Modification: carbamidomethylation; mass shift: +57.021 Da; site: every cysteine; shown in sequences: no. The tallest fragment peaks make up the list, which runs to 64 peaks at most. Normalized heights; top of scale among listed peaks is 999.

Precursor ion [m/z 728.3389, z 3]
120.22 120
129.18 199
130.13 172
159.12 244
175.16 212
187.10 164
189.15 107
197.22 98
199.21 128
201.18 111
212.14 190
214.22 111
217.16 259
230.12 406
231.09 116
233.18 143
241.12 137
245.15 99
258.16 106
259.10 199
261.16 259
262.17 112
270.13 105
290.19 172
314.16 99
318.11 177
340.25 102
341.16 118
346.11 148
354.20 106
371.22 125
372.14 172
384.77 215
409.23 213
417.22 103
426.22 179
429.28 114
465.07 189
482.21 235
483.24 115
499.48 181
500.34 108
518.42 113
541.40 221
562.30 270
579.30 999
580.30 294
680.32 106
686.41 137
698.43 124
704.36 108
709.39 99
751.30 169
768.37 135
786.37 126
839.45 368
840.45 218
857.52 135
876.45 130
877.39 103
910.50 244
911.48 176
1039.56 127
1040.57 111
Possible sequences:
1) QLEEQSAAASEEALFPFCR [0.99]
Monoisotopic mass: 2182.0001 Da
Precursor error: -2.4 ppm
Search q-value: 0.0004
Measured neutral mass: 2181.995 Da
Order taken from the database: Q1-E3, E4-A7, A9-E11, L14-F15, F17-C18
Assignments: 579.30: y4+ | 839.45: y6+ | 580.30: y4+ isotope | 562.30: y4-NH3+ | 910.50: y7+ | 482.21: y3+ | 840.45: y6+ isotope | 175.16: y1+ | 318.11: y2-NH3+ | 911.48: y7+ isotope | 290.19: y4++ | 857.52: b8+ | 768.37: b7-H2O+ | 1039.56: y8+ | 786.37: b7+ | 371.22: b3+ | 120.22: Imm-F | 214.22: a2+ | 354.20: b3-NH3+

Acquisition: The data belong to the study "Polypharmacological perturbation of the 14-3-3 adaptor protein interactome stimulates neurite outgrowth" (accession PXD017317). Organism(s): Rattus norvegicus. Experimental condition: material: cortical neuron lysate; time: 7 days in vitro; extract: GST-14-3-3 epsilon pull-down. Enzyme: trypsin. Instrument for these spectra: Orbitrap Fusion. Fragment m/z values are accurate only to about 0.5.